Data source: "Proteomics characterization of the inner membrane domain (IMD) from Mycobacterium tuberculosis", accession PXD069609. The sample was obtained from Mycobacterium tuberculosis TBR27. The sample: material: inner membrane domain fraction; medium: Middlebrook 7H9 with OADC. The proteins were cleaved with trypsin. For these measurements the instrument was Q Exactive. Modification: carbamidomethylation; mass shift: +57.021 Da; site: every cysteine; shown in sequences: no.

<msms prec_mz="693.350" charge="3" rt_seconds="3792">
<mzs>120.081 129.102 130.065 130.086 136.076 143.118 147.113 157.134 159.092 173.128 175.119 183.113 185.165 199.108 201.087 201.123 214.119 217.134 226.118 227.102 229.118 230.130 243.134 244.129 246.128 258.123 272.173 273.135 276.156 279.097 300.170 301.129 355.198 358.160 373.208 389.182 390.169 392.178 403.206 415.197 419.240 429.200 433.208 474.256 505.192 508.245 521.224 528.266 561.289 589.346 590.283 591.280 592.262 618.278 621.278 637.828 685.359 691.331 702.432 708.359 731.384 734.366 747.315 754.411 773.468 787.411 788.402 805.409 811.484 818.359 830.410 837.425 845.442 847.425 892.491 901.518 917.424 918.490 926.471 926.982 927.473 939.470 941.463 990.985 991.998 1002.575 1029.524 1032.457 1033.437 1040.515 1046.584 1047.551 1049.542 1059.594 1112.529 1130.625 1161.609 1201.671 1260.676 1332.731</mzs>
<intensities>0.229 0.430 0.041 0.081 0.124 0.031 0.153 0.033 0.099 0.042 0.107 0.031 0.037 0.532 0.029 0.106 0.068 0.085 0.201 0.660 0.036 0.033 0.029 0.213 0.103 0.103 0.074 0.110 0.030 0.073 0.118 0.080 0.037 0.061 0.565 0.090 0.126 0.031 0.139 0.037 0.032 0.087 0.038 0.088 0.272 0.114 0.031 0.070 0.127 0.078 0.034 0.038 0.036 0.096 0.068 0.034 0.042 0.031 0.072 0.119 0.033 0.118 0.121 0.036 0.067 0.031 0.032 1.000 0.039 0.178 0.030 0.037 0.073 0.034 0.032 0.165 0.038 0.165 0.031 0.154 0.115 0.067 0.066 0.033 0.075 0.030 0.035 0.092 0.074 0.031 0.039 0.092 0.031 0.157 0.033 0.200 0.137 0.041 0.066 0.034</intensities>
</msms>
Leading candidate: PEYDLEAVDKLPFSTPEK - 99%
PTMs: none
Theoretical neutral mass: 2077.0256 Da
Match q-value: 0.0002
Order not fixed by the main ion series: none
Annotated peaks: [(120.081, "F immonium"), (129.102, "y1-H2O"), (130.065, "y2-NH3^2"), (130.086, "y1-NH3"), (136.076, "Y immonium"), (147.113, "y1"), (199.108, "a2"), (201.087, "EA internal"), (227.102, "b2"), (229.118, "y4-NH3^2"), (243.134, "LE internal"), (244.129, "DK internal"), (276.156, "y2"), (279.097, "YD internal"), (355.198, "y3-H2O"), (358.160, "DLE internal"), (373.208, "y3"), (390.169, "b3"), (392.178, "YDL internal"), (403.206, "y7^2"), (429.200, "DLEA internal"), (433.208, "PFST internal"), (474.256, "y4"), (505.192, "b4"), (521.224, "EYDL internal"), (561.289, "y5"), (590.283, "a5"), (618.278, "b5"), (691.331, "y6-NH3"), (708.359, "y6"), (747.315, "b6"), (787.411, "y14^2"), (805.409, "y7"), (818.359, "b7"), (917.424, "b8"), (918.490, "y8"), (926.471, "y16^2"), (990.985, "y17^2"), (1032.457, "b9"), (1046.584, "y9"), (1161.609, "y10"), (1260.676, "y11")]